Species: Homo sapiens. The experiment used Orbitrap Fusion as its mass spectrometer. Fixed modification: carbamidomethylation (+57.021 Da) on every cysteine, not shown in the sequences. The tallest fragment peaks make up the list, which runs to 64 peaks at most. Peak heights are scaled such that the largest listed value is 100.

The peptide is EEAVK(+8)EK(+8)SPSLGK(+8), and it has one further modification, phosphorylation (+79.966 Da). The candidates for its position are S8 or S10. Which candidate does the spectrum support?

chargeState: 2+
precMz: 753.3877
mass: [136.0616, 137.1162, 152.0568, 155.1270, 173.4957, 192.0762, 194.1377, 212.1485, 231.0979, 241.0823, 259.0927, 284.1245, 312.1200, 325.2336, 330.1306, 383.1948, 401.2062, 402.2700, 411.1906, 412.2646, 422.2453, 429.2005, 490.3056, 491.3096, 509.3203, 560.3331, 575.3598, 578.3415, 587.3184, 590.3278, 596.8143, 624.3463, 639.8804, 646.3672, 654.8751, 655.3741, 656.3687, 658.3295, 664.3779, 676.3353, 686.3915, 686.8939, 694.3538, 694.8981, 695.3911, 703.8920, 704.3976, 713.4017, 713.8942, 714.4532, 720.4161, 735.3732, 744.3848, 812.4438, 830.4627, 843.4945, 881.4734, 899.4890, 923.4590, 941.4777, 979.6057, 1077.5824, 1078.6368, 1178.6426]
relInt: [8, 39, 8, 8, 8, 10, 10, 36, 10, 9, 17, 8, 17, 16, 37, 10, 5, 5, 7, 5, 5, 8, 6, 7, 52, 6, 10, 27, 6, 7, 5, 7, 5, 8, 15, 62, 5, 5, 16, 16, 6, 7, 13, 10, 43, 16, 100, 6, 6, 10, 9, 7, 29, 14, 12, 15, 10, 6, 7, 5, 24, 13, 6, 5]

Localization to S8 is in line with y4 at 412.2646 and y5 at 509.3203; localization to S10 is not. Site = S8; peptide = EEAVK(+8)EK(+8)S(ph)PSLGK(+8).

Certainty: firm
Fragment ions: 704.3976 = p-H3PO4++, 509.3203 = y5, 137.1162 = y1-H2O, 330.1306 = b3, 212.1485 = y2, 744.3848 = p-H2O++, 578.3415 = y6-H3PO4, 979.6057 = y9-H3PO4, 312.1200 = b3-H2O, 259.0927 = b2, 325.2336 = y3, 843.4945 = y8-H3PO4, 694.3538 = b6, 1077.5824 = y9, 830.4627 = b7, 194.1377 = y2-H2O, 714.4532 = y7-H3PO4, 575.3598 = y11-H3PO4++, 231.0979 = a2, 241.0823 = b2-H2O, 429.2005 = b4, 155.1270 = y1, 491.3096 = y5-H2O, 923.4590 = y8-H2O, 624.3463 = y11++, 411.1906 = b4-H2O, 899.4890 = b8-H3PO4, 490.3056 = y9-H3PO4++, 941.4777 = y8, 412.2646 = y4, 402.2700 = int K(+8)EK(+8), 639.8804 = y12-H3PO4++, 401.2062 = a4, 422.2453 = y8-H3PO4++